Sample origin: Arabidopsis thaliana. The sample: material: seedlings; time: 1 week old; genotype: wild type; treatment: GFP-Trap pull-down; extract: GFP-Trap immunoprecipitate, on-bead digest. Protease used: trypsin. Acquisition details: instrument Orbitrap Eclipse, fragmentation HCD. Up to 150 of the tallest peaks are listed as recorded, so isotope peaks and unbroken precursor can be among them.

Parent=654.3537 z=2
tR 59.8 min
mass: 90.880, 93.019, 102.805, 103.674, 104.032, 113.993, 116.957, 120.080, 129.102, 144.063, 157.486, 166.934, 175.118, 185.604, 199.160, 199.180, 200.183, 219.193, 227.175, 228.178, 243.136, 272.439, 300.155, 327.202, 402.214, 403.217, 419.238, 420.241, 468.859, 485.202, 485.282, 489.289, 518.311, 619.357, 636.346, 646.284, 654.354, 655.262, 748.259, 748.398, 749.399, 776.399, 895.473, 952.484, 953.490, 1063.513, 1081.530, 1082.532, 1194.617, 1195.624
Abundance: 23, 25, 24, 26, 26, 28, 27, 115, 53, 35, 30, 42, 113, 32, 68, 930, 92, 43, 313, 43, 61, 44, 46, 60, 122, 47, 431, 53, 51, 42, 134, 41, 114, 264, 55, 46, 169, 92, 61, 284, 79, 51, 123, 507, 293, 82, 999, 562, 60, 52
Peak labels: 120.080 (imm(F)) | 175.118 (y1) | 199.180 (a2) | 200.183 (a2 iso1) | 227.175 (b2) | 228.178 (b2 iso1) | 243.136 (internal IE) | 300.155 (internal IEG) | 402.214 (y3-NH3) | 403.217 (y3-NH3 iso1) | 419.238 (y3) | 420.241 (y3 iso1) | 518.311 (y4) | 619.357 (y5) | 654.354 (prec^2) | 748.398 (y6) | 749.399 (y6 iso1) | 895.473 (y7) | 952.484 (y8) | 953.490 (y8 iso1) | 1063.513 (y9-H2O) | 1081.530 (y9) | 1082.532 (y9 iso1) | 1194.617 (y10) | 1195.624 (y10 iso1)
Candidates, best first:
1) IIEGFETVPFR | secure
Precursor error: +0.5 ppm | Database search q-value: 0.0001